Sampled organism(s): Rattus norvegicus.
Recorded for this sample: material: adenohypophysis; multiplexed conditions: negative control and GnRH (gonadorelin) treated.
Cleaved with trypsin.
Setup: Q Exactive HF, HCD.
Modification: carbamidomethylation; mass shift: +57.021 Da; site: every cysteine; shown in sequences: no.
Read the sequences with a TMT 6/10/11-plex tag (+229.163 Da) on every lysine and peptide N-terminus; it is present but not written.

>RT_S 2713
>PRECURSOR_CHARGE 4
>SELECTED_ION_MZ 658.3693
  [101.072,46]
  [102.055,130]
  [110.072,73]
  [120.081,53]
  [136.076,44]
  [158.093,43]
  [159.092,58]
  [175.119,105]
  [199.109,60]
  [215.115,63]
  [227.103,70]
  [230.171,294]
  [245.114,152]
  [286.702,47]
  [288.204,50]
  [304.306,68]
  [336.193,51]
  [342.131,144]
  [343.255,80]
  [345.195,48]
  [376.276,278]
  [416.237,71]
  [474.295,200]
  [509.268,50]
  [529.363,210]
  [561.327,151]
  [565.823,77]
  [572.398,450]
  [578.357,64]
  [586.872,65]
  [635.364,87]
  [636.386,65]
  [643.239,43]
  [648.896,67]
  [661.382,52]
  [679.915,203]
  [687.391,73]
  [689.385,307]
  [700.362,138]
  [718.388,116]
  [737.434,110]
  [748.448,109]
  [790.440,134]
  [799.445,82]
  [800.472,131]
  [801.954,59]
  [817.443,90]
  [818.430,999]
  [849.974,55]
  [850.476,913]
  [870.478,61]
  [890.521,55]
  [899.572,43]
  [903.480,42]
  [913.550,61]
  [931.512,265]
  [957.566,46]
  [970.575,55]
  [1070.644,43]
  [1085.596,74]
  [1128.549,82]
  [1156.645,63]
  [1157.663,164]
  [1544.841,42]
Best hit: LMSQELPEDWDKQPVK (99%)
Calculated mass: 2629.4394 Da
Matched intensity: 65%
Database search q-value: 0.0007
Protein: Protein disulfide-isomerase (P4hb, P04785)
Residues: 357-372
Species: Rattus norvegicus
Measured neutral mass: 2629.448 Da
Specificity: one end was not made by the enzyme
Stretches of unproven order: K12-Q13, P14-V15
Matched peaks:
* 376.28 = y1
* 572.40 = y3
* 286.70 = y3++
* 529.36 = y5++
* 586.87 = y6++
* 679.92 = y7++
* 737.43 = y8++
* 801.95 = y9++
* 850.48 = y10++
* 343.26 = b1
* 474.30 = b2
* 561.33 = b3
* 689.39 = b4
* 818.43 = b5
* 931.51 = b6
* 578.36 = y6-NH3++
* 790.44 = a5
* 199.11 = internal PE-CO
* 227.10 = internal PE
* 342.13 = internal PED
* 643.24 = internal PEDWD
* 101.07 = Q immonium
* 102.06 = E immonium
* 159.09 = W immonium
* 230.17 = tag ion